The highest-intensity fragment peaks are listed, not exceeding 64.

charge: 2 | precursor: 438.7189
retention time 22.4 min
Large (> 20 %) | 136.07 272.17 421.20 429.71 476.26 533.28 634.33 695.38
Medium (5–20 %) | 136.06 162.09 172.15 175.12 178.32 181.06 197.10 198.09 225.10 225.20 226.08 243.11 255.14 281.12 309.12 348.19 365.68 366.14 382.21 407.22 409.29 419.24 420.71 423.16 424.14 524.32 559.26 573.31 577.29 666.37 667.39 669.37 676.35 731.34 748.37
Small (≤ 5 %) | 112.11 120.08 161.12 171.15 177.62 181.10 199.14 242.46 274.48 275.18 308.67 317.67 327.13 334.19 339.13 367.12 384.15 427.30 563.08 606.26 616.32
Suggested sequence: QNTGGFPR
Estimated confidence: very strong, 99%
Formula: C37H57N13O12 | Monoisotopic mass: 875.4250 Da | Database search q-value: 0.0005 | Neutral mass: 875.423 Da | Residues whose order the peaks leave open: none
Fragment ions: 120.08 imm. F, 175.12 y1, 225.10 b2-H2O, 226.08 b2-NH3, 243.11 b2, 255.14 y2-NH3, 272.17 y2, 308.67 y6-H2O 2+, 317.67 y6 2+, 327.13 b3-NH3, 365.68 y7-H2O 2+, 384.15 b4-NH3, 419.24 y3, 429.71 p-H2O 2+, 476.26 y4, 533.28 y5, 616.32 y6-H2O, 634.33 y6, 748.37 y7

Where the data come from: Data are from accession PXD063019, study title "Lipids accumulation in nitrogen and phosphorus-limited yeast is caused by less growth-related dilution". Organisms in this study: Yarrowia lipolytica and Rhodotorula toruloides. Sample conditions: strain: IFO0880; material: cells; method: label-free data-dependent acquisition, Orbitrap Fusion Lumos. Cleavage enzyme: trypsin. Acquired with HCD fragmentation.